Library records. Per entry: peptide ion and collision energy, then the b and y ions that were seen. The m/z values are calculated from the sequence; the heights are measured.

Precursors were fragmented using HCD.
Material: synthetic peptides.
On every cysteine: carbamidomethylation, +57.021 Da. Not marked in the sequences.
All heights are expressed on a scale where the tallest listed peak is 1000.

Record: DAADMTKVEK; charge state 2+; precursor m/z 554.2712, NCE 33
  147.113 = 167 y1+
  187.071 = 1000 b2+
  258.108 = 173 b3+
  276.155 = 112 y2+
  368.207 = 62 y6++
  373.135 = 161 b4+
  375.224 = 127 y3+
  425.721 = 140 y7++
  461.239 = 295 y8++
  496.758 = 103 y9++
  503.319 = 135 y4+
  504.176 = 35 b5+
  604.366 = 282 y5+
  605.224 = 30 b6+
  733.319 = 21 b7+
  735.407 = 351 y6+
  832.387 = 123 b8+
  850.434 = 600 y7+
  921.471 = 511 y8+
  961.430 = 40 b9+

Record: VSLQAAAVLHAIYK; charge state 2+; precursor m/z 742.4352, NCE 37
  147.113 = 1000 y1+
  187.108 = 365 b2+
  310.176 = 481 y2+
  423.260 = 273 y3+
  494.297 = 297 y4+
  631.356 = 501 y5+
  744.440 = 503 y6+
  843.509 = 322 y7+
  914.546 = 417 y8+
  985.583 = 647 y9+
  1056.620 = 625 y10+

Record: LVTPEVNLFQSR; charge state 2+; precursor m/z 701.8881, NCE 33
  175.119 = 424 y1+
  213.160 = 960 b2+
  262.151 = 87 y2+
  314.207 = 313 b3+
  390.210 = 117 y3+
  537.278 = 329 y4+
  545.288 = 1000 y9++
  595.812 = 469 y10++
  645.346 = 65 y11++
  650.362 = 166 y5+
  764.405 = 479 y6+
  863.473 = 396 y7+
  992.516 = 256 y8+
  1089.569 = 838 y9+
  1190.616 = 229 y10+

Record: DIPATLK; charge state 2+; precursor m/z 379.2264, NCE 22
  147.113 = 27 y1+
  229.118 = 146 b2+
  260.197 = 16 y2+
  265.171 = 374 y5++
  326.171 = 2 b3+
  361.245 = 24 y3+
  432.282 = 27 y4+
  529.334 = 1000 y5+

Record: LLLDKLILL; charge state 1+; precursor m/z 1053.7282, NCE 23
  227.175 = 10 b2+
  340.259 = 17 b3+
  455.286 = 36 b4+
  583.381 = 158 b5+
  599.449 = 35 y5+
  696.465 = 424 b6+
  714.476 = 32 y6+
  809.549 = 897 b7+
  827.560 = 31 y7+
  922.634 = 1000 b8+
  940.644 = 13 y8+

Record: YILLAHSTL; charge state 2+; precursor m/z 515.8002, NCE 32
  132.102 = 59 y1+
  233.150 = 24 y2+
  277.155 = 561 b2+
  320.182 = 8 y3+
  356.213 = 5 b6++
  377.727 = 29 y7++
  390.239 = 92 b3+
  399.729 = 6 b7++
  434.269 = 8 y8++
  457.241 = 339 y4+
  503.323 = 9 b4+
  528.278 = 269 y5+
  574.360 = 5 b5+
  641.362 = 263 y6+
  711.419 = 11 b6+
  754.446 = 1000 y7+
  798.451 = 12 b7+
  867.530 = 102 y8+
  899.499 = 19 b8+